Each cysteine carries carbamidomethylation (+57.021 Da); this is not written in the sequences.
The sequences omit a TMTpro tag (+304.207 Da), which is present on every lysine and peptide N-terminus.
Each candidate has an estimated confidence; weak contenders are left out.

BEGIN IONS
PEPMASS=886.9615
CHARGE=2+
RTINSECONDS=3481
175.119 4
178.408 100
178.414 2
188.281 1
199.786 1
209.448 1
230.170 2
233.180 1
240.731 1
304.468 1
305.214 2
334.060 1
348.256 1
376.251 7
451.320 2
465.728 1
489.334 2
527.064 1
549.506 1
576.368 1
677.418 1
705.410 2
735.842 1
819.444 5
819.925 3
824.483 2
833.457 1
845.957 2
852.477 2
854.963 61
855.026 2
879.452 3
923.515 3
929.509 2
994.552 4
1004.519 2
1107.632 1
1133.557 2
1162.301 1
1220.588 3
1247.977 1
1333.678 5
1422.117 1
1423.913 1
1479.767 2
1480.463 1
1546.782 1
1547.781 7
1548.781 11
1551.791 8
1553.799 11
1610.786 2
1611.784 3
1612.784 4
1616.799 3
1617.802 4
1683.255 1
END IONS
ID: ALSEFAALM(+15.99)NTER
Assignment confidence: fairly high, 90%
Modified residues: oxidation on M9
Error: -0.8 ppm
Matched intensity: 34%
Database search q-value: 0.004
Protein's organism: Homo sapiens
Measured neutral mass: 1771.908 Da
Residues whose order the peaks leave open: M9-E12
Marked peaks:
854.963,precursor-CH4SO++
376.251,b1+
1333.678,y12-CH4SO+
994.552,b7+
175.119,y1+
1220.588,y11-CH4SO+
923.515,b6+
305.214,whole tag
1133.557,y10-CH4SO+
489.334,b2+
705.410,b4+
824.483,a5+
1004.519,y9-CH4SO+
852.477,b5+
576.368,b3+
348.256,a1+
677.418,a4+
1107.632,b8+

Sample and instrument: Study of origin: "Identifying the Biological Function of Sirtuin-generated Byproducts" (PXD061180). Derived from Homo sapiens. Experimental condition: strain: HCT116; material: cell lysate; extract: soluble fraction after 48-58 °C heat gradient; multiplexed treatments: water control, O-acetyl-ADP-ribose, ADP-ribose, nicotinamide, NAD, AMP (1 mM each). The proteins underwent trypsin digestion. Which instrument and fragmentation? Orbitrap Fusion Lumos and HCD.